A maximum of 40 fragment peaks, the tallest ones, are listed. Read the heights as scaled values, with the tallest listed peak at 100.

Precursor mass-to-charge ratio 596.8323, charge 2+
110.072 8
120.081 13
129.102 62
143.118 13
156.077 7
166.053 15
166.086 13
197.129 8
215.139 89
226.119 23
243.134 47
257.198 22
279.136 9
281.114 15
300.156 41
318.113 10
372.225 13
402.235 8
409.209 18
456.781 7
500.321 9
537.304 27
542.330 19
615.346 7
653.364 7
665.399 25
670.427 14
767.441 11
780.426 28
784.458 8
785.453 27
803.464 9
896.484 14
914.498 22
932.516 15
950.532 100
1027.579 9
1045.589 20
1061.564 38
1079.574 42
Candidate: LEGLDKKKDF
Chance of being right: 0.99
Elemental formula: C54H89N13O17
Calculated monoisotopic mass: 1191.6499 Da
Mass error: +0.1 ppm
Intensity explained: 65%
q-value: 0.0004
Residues whose order the peaks leave open: none
Ion assignments:
950.532 y8
215.139 a2
243.134 b2
1079.574 y9
300.156 b3
1061.564 y9-H2O
780.426 y6
537.304 y4
665.399 y5
257.198 int(KK)
409.209 y3
932.516 y8-H2O
281.114 y2
166.086 y1
120.081 immonium F
372.225 int(DKK)
500.321 int(DKKK)
1027.579 b9
784.458 b7
456.781 b8 2+

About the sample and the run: The specimen is from Caenorhabditis elegans. Conditions of this sample: strain: syp-4::ha(ie29); gfp::cosa-1(meIs8); genotype: HA-tagged SYP-4, GFP-tagged COSA-1; material: meiotic nuclei from germline; time: young adult (48 hours after L1); medium: peptone-enriched nematode growth medium with E. coli OP50; treatment: bait: anti-HA antibody (SYP-4::HA); extract: anti-HA immunoprecipitation, in-gel digestion. The digesting enzyme was chymotrypsin.